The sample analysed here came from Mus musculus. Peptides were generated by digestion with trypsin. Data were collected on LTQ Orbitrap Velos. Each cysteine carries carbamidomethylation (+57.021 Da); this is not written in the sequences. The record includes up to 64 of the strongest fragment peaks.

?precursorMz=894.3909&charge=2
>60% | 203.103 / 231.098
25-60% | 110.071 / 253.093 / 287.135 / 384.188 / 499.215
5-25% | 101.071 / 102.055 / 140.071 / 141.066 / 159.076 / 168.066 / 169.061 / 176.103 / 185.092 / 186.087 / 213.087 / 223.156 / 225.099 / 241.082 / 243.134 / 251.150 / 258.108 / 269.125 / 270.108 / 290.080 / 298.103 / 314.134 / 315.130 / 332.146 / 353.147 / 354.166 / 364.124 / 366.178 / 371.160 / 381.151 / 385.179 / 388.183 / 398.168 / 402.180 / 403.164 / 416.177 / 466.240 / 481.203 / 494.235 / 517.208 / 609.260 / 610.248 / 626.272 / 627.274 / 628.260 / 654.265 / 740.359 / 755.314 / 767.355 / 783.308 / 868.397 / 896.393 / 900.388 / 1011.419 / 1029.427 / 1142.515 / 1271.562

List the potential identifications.
TETGQELECLQDHLD (0.99)

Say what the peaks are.
y3	384.19
y4	499.22
y5	627.27
y6	740.36
y7	900.39
y8	1029.43
y9	1142.52
y10	1271.56
b2	231.10
b3	332.15
y3-H2O	366.18
y4-H2O	481.20
y5-H2O	609.26
y5-NH3	610.25
y8-H2O	1011.42
b2-H2O	213.09
b3-H2O	314.13
b4-H2O	371.16
b6-H2O	628.26
a2	203.10
internal TG-H2O	141.07
internal TG	159.08
internal GQ	186.09
internal HL-CO	223.16
internal DH-CO	225.10
internal EL	243.13
internal HL	251.15
internal DH	253.09
internal QE	258.11
internal TGQ-H2O	269.13
internal TGQ	287.14
internal EC	290.08
internal GQE	315.13
internal QDH	381.15
internal CLQ	402.18
internal LEC	403.16
internal ETGQ	416.18
internal LQDH	494.24
internal CLQD	517.21
immonium Q	101.07
immonium E	102.06
immonium H	110.07

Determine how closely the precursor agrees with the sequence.
Error in ppm: -0.4 (calculated m/z 894.3913).

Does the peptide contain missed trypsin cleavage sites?
None.

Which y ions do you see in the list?
y3, y4, y5, y6, y7, y8, y9 and y10.

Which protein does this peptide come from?
Golgi apparatus protein 1 (Glg1, Q61543), residues 647 to 661.